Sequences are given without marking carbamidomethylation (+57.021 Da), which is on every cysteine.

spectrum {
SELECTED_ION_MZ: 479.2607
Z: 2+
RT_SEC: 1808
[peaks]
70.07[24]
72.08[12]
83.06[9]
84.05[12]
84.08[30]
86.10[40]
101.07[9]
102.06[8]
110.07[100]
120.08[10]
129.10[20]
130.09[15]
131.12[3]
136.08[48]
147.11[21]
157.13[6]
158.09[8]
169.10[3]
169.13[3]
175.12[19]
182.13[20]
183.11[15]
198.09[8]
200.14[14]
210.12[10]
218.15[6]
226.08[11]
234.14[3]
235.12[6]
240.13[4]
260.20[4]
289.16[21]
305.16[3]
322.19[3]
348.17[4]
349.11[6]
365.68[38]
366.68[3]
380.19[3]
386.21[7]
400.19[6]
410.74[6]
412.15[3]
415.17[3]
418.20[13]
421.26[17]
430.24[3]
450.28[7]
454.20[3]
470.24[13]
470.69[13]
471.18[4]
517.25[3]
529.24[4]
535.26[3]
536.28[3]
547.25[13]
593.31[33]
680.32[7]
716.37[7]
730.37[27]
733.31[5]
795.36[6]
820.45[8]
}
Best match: HPVNSYLK (98%)
Formula: C44H68N12O12
Monoisotopic mass: 956.5080 Da
Matched intensity: 43%
Backbone bonds with an ion: 5 of 7
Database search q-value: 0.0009
Protein's organism: Drosophila melanogaster
Observed mass: 956.507 Da
Residues whose order the peaks leave open: V3-S5
Fragment ions: 147.11 -> y1; 260.20 -> y2; 820.45 -> y7; 410.74 -> y7^2+; 235.12 -> b2; 535.26 -> b5; 129.10 -> y1-18; 130.09 -> y1-17; 517.25 -> b5-18; 680.32 -> b6-18; 70.07 -> imm(P); 72.08 -> imm(V); 84.08 -> imm(K-17); 86.10 -> imm(L/I); 110.07 -> imm(H); 136.08 -> imm(Y)

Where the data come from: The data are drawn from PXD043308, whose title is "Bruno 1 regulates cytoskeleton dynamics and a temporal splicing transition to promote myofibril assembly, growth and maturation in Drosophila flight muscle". The sample comes from Drosophila melanogaster. The sample: material: flight muscle. Proteolysis: trypsin. Measured on Q Exactive HF (HCD).